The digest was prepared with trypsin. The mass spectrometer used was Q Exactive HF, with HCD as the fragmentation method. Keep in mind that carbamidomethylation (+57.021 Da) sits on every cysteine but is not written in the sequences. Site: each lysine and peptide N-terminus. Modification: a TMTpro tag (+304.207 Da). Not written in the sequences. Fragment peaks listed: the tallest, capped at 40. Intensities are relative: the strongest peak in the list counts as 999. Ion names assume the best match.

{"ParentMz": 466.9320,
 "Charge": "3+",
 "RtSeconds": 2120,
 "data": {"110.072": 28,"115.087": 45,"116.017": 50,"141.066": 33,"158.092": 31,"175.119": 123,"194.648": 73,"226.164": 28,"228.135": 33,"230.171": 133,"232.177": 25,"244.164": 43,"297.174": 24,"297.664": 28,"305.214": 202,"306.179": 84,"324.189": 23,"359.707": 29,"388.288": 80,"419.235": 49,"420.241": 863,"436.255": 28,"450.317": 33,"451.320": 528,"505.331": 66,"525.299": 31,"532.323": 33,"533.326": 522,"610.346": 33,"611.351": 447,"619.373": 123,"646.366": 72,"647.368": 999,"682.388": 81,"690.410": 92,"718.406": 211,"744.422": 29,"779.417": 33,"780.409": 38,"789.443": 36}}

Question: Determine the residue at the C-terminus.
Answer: Lysine (K)

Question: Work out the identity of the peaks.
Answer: 451.320 y1 | 226.164 y1^2 | 420.241 b1 | 533.326 b2 | 647.368 b3 | 744.422 b4 | 505.331 a2 | 619.373 a3 | 228.135 int(IN) | 305.214 cleaved tag

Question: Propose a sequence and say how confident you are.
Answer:
  DINPM[Oxidation]GK (strong)

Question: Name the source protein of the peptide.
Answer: Glutathione S-transferase T3 (GSTT3, Q9FHE1), residues 47 to 53 (other genes whose proteins hold it: 3).